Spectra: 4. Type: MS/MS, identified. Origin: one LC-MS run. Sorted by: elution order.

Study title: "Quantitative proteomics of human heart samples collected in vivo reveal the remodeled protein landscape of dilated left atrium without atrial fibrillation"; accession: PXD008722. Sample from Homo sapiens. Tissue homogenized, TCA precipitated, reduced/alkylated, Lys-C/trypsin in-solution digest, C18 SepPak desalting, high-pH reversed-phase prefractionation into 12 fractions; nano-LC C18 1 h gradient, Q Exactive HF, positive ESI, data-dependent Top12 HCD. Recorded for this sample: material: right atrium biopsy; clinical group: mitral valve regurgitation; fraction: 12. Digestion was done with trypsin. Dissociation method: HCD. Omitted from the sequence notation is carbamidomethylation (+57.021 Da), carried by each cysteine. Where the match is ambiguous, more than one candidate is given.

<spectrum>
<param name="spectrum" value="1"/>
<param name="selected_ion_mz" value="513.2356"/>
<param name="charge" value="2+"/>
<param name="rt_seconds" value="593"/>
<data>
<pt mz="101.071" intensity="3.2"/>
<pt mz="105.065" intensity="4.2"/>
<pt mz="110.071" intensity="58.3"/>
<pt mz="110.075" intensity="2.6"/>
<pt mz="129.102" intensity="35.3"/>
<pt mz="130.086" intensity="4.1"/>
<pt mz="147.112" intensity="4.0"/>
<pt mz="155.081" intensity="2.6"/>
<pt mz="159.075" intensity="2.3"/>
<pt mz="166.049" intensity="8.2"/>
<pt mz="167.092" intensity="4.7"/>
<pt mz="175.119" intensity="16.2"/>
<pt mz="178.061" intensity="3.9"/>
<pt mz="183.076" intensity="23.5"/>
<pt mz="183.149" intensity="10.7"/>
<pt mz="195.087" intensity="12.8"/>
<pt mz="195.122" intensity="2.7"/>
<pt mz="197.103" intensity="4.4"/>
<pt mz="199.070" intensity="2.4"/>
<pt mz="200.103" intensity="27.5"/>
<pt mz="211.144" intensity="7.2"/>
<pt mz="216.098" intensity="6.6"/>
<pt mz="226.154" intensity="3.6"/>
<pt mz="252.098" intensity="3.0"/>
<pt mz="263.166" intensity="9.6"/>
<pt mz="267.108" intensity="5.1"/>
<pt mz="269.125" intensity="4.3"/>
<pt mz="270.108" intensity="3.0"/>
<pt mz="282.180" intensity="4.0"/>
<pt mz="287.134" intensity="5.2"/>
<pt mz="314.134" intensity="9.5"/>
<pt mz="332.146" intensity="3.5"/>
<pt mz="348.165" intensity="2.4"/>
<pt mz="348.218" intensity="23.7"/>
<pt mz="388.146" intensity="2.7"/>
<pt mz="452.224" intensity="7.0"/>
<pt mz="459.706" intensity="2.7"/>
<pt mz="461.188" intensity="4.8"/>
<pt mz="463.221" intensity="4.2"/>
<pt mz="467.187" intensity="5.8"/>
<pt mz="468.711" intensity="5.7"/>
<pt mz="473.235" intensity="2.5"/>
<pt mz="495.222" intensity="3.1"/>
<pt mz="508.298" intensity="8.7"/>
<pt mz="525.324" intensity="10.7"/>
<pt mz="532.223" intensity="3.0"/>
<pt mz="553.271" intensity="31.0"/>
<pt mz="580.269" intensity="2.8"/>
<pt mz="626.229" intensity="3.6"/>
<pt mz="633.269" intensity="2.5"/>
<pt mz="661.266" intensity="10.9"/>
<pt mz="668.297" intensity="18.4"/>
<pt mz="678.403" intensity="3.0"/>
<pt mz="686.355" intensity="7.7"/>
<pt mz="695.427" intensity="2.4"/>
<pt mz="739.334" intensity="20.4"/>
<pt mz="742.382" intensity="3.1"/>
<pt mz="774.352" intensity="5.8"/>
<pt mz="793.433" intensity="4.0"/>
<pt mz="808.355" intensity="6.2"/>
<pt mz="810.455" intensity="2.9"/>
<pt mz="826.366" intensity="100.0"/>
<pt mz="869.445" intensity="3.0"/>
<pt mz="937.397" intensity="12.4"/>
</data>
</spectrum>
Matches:
1. AQSADTSW[+3.9949]R 0.90
Calculated mass: 1024.4574 Da
Marked peaks: {"101.07": "immonium Q", "159.08": "internal SA", "175.12": "y1+", "183.08": "b2-NH3+", "200.10": "b2+", "216.10": "internal QS", "269.13": "b3-H2O+", "270.11": "b3-NH3+", "287.13": "b3+", "348.17": "y2-NH3+", "452.22": "y3+", "468.71": "y8-H2O++", "553.27": "y4+", "668.30": "y5+", "739.33": "y6+", "808.36": "y7-H2O+", "826.37": "y7+", "937.40": "y8-NH3+"}

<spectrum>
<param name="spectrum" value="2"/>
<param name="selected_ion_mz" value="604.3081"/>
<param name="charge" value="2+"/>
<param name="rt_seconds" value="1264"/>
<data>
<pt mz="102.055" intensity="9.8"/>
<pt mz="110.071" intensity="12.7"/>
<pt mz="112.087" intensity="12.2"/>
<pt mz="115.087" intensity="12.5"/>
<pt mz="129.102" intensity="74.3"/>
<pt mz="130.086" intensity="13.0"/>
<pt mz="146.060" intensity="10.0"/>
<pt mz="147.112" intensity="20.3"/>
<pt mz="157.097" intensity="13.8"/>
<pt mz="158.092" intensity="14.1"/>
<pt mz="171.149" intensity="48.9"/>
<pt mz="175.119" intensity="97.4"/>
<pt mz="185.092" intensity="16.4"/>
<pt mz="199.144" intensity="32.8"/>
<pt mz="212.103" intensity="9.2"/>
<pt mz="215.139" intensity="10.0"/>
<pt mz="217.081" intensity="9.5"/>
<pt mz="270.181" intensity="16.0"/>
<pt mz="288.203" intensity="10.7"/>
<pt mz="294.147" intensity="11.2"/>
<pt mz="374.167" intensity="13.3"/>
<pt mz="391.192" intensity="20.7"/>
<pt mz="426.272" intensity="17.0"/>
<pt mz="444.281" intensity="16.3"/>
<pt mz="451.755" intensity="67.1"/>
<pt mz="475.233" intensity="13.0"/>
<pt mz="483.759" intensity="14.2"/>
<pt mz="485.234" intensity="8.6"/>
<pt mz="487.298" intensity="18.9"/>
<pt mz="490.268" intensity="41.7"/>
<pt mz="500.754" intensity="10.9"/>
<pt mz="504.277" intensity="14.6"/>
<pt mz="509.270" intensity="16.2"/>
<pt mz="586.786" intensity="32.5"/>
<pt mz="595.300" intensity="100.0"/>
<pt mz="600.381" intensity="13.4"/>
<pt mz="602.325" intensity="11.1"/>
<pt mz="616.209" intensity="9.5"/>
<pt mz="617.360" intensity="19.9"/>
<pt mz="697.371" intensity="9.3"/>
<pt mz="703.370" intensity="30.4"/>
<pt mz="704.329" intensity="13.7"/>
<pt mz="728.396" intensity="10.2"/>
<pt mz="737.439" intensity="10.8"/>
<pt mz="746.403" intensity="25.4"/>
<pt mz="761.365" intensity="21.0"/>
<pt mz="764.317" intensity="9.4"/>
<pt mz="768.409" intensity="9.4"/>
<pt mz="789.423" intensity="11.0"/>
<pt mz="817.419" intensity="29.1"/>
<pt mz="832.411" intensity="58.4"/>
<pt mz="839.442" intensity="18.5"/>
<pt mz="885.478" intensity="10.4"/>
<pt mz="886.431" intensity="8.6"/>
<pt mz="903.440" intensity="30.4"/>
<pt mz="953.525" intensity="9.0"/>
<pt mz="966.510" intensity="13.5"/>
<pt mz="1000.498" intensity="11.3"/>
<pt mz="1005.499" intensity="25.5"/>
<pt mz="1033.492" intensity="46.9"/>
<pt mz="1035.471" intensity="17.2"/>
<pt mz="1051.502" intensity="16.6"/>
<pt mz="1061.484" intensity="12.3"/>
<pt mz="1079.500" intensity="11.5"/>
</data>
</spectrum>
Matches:
1. W[+3.9949]DRELISER 0.90
Calculated mass: 1206.5993 Da
Marked peaks: {"102.06": "immonium E", "112.09": "immonium R-NH3", "158.09": "y1-NH3+", "175.12": "y1+", "374.17": "y3-NH3+", "391.19": "y3+", "451.76": "y7++", "500.75": "y8-NH3++", "504.28": "y4+", "509.27": "y8++", "595.30": "p-H2O++", "617.36": "y5+", "704.33": "b5+", "728.40": "y6-H2O+", "746.40": "y6+", "789.42": "a6+", "817.42": "b6+", "885.48": "y7-NH3+", "1000.50": "y8-NH3+", "1005.50": "a8+", "1033.49": "b8+"}

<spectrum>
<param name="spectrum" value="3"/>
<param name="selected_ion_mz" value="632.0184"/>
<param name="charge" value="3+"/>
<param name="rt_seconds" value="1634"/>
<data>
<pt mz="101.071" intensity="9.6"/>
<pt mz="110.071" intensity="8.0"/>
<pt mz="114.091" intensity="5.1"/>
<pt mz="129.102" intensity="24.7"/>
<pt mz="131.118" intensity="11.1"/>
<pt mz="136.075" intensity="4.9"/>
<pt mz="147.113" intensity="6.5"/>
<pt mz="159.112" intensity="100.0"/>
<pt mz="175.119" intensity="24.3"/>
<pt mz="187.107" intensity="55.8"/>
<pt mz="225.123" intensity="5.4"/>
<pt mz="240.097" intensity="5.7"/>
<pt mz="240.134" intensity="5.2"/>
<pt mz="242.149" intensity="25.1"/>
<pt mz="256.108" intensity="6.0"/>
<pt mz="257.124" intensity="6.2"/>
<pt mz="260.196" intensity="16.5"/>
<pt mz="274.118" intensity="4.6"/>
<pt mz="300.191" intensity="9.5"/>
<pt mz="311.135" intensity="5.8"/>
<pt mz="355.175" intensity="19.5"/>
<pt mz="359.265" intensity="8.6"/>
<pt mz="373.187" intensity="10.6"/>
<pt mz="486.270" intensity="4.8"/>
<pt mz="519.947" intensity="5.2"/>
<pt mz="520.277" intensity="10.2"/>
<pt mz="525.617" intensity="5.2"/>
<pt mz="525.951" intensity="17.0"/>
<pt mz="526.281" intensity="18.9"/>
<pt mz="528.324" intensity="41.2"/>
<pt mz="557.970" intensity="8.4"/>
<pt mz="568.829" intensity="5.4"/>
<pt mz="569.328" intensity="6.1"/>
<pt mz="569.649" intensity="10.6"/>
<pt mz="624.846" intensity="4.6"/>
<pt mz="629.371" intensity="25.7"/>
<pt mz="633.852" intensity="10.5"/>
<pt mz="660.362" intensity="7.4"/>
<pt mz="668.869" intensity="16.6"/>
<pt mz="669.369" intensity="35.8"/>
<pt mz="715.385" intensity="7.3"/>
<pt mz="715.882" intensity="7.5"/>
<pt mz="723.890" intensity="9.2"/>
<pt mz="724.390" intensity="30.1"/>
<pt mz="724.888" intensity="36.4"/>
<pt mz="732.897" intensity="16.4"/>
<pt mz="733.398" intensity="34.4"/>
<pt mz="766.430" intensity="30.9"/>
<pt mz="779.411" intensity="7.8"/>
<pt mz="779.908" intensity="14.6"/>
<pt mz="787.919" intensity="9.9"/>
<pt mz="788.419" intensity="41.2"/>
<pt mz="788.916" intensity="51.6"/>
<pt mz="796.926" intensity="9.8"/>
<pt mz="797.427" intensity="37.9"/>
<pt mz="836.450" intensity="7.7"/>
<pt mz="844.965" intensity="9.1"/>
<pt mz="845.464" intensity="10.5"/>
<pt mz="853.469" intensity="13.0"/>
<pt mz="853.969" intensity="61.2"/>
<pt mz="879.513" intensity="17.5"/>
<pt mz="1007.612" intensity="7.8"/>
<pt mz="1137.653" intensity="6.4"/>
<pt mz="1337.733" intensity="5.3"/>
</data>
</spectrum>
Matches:
1. SVIQQAEEKLHTPQKR via the M+2 peak 0.99
Calculated mass: 1891.0276 Da
Marked peaks: {"101.07": "immonium Q", "110.07": "immonium H", "159.11": "a2+", "175.12": "y1+", "187.11": "b2+", "242.15": "internal IQ", "257.12": "internal QQ", "300.19": "b3+", "528.32": "y4+", "568.83": "y9++", "569.33": "y9++ 13C", "629.37": "y5+", "668.87": "y11++", "669.37": "y11++ 13C", "723.89": "y12-H2O++", "724.39": "y12-NH3++", "724.89": "y12-NH3++ 13C", "732.90": "y12++", "733.40": "y12++ 13C", "766.43": "y6+", "787.92": "y13-H2O++", "788.42": "y13-NH3++", "788.92": "y13-NH3++ 13C", "796.93": "y13++", "797.43": "y13++ 13C", "853.47": "y14++", "853.97": "y14++ 13C", "879.51": "y7+", "1007.61": "y8+"}

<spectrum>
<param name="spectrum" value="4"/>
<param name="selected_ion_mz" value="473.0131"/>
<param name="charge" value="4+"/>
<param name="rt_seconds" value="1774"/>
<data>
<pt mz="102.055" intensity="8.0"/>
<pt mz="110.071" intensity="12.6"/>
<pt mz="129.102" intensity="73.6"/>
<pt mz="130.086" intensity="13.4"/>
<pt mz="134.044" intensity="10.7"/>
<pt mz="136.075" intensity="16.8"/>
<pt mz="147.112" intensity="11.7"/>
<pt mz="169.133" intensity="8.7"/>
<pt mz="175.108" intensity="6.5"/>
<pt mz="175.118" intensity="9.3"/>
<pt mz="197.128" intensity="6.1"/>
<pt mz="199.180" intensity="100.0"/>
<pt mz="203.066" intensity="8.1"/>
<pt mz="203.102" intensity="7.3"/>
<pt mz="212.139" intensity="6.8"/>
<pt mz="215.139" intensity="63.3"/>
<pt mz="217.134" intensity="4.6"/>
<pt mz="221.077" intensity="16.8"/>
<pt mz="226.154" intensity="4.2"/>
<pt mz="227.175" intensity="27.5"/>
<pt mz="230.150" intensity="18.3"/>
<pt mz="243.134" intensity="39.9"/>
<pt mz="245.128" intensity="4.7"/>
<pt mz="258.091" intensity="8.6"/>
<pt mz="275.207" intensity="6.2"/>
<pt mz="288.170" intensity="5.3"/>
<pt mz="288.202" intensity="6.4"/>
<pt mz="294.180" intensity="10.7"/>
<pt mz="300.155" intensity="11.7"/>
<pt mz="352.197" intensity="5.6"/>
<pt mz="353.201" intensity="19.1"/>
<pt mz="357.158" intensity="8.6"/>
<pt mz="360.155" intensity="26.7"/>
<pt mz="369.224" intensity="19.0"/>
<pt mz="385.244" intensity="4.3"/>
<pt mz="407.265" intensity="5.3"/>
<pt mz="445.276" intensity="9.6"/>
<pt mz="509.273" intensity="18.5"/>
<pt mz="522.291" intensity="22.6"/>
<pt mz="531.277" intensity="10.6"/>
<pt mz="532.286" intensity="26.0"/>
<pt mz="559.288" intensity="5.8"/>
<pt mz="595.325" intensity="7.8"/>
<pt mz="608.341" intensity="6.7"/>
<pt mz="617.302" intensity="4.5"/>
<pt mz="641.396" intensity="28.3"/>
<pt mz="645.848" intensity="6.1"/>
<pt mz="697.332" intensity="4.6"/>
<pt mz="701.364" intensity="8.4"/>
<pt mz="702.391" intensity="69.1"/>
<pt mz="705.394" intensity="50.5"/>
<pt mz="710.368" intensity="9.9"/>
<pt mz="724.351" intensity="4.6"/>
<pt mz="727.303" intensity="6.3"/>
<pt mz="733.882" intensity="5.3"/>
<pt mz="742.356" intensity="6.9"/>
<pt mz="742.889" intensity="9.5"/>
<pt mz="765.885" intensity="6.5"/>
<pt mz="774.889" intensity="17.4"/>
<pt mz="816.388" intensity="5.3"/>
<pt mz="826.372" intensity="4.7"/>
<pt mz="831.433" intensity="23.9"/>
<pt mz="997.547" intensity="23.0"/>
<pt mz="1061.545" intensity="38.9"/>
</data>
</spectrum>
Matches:
1. LIIEETKPCVPVSM[+15.9949]KK via the M+1 peak 0.99
Calculated mass: 1887.0209 Da
Marked peaks: {"102.06": "immonium E", "129.10": "y1-H2O+", "130.09": "y1-NH3+", "147.11": "y1+", "199.18": "a2+", "227.18": "b2+", "275.21": "y2+", "353.20": "y6++", "357.16": "internal PCV", "445.28": "y4-CH4SO+", "509.27": "y4+", "531.28": "y9++", "559.29": "internal PVSM[+15.9949]K", "595.33": "y10++", "608.34": "y5+", "641.40": "y6-CH4SO+", "645.85": "y11++", "701.36": "y12-H2O++", "705.39": "y6+", "710.37": "y12++", "742.89": "y13-CH4SO++", "765.89": "y13-H2O++", "774.89": "y13++", "831.43": "y14++", "997.55": "y9-CH4SO+", "1061.55": "y9+"}